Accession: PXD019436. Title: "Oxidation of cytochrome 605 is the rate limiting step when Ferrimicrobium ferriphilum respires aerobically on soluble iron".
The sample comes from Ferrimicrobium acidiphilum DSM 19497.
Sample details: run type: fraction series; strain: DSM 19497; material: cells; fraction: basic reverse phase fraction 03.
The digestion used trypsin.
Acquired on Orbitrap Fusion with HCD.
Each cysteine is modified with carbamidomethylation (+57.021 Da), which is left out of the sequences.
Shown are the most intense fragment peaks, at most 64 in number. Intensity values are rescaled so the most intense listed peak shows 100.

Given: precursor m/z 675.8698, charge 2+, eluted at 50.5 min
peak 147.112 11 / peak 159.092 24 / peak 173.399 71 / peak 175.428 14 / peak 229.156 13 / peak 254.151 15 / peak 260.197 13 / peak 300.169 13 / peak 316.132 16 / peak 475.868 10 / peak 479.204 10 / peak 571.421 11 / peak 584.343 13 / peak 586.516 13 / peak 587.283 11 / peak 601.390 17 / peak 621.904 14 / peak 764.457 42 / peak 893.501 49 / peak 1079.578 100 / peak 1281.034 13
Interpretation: ASIWEYIIDLK (prob. 99%)
Formula: C65H99N13O18; Calculated mass: 1349.7231 Da; Mass error: +1.4 ppm; Matched intensity: 63%; Bond coverage: 6 of 10; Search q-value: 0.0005; Species: Ferrimicrobium acidiphilum; Neutral mass: 1349.725 Da; Order taken from the database: A1-I3, I7-D9
Interpreted peaks: y1 at 147.112, imm(W) at 159.092, b3-H2O at 254.151, y2 at 260.197, internal IW at 300.169, internal WE at 316.132, b5 at 587.283, y5 at 601.390, y6 at 764.457, y7 at 893.501, y8 at 1079.578